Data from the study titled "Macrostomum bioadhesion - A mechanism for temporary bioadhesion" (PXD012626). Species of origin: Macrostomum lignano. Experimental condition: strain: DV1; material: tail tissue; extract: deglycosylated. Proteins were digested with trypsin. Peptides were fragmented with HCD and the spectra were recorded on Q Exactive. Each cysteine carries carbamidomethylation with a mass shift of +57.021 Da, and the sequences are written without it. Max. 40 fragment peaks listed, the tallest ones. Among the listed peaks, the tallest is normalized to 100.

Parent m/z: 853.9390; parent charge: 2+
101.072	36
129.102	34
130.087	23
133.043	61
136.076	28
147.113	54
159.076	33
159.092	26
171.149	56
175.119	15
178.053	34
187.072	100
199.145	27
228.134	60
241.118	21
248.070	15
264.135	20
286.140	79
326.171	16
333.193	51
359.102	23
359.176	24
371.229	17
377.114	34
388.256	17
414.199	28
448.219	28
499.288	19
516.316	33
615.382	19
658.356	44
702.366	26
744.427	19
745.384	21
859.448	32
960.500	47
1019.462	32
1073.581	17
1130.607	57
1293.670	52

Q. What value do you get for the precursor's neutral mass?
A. 1705.863 Da = 2 × (m/z − 1.00728).

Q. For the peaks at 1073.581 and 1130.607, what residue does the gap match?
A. The separation is 57.026, consistent with glycine (G) at residue mass 57.021.

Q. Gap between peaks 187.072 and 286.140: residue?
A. For a gap of 99.068, the match is valine (V), with residue mass 99.068.

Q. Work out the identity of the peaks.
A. 187.072 is b2; 286.140 is b3; 228.134 is VQ internal; 1130.607 is y10; 147.113 is y1; 1293.670 is y11; 960.500 is y8; 101.072 is imm(Q); 129.102 is y1-H2O; 516.316 is y4; 159.076 is a2; 859.448 is y7; 448.219 is VQYG internal; 136.076 is imm(Y); 414.199 is b4; 702.366 is y12-H2O²⁺; 130.087 is y1-NH3; 744.427 is y6; 615.382 is y5; 499.288 is y4-NH3; 388.256 is y3; 371.229 is y3-NH3; 1073.581 is y9

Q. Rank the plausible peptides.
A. DAVQYGLTDEVQQIK
Confidence: 0.99

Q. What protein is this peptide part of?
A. Tektin (A0A1I8ICR0), residues 631 to 645 (other genes whose proteins hold it: 5).

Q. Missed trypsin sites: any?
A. No missed sites.

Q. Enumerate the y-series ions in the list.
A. y1, y3, y4, y5, y6, y7, y8, y9, y10 and y11.